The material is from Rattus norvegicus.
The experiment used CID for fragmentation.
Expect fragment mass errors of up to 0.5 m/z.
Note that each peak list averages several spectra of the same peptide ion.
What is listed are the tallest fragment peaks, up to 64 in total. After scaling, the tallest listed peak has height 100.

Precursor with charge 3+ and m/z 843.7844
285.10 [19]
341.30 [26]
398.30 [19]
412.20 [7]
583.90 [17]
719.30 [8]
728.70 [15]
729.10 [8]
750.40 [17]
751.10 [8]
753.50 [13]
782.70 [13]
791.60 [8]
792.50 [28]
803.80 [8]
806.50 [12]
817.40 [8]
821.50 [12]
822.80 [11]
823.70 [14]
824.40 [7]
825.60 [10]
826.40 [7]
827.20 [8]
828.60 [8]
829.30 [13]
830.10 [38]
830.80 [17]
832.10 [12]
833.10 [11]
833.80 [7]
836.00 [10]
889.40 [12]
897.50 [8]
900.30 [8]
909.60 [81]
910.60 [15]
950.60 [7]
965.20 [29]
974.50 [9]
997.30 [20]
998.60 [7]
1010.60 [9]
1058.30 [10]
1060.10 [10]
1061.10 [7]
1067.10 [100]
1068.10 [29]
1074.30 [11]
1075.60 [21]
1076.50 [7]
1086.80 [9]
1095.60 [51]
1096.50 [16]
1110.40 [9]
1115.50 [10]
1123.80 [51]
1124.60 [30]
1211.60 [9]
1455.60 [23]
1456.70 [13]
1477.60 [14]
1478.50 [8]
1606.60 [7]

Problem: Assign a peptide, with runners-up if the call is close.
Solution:
1) [Acetyl]-AAVLWEPHKPFTIEDIEVAPPK (0.99)

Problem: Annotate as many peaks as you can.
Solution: 1067.10 (y_18++), 909.60 (y_16++), 1123.80 (y_19++), 965.20 (y_17-H2O++), 792.50 (y_14++), 341.30 (y_3), 1455.60 (y_13), 997.30 (y_9), 728.70 (y_13++), 753.50 (y_7), 1456.70 (y_13 M+1), 782.70 (y_20+++), 889.40 (b_15++), 1110.40 (y_10), 1211.60 (y_11), 974.50 (y_17++), 719.30 (y_13-H2O++), 412.20 (y_4)

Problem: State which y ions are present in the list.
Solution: y3, y4, y7, y9, y10, y11, y13, y14, y16, y17, y18, y19 and y20.

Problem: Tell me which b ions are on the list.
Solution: b15.

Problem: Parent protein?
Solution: Alcohol dehydrogenase 1 (Adh1, P06757), residues 12 to 33.

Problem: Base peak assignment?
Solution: The peak at m/z 1067.10 is y_18++: the last 18 residues (WEPHKPFTIEDIEVAPPK), charge 2+.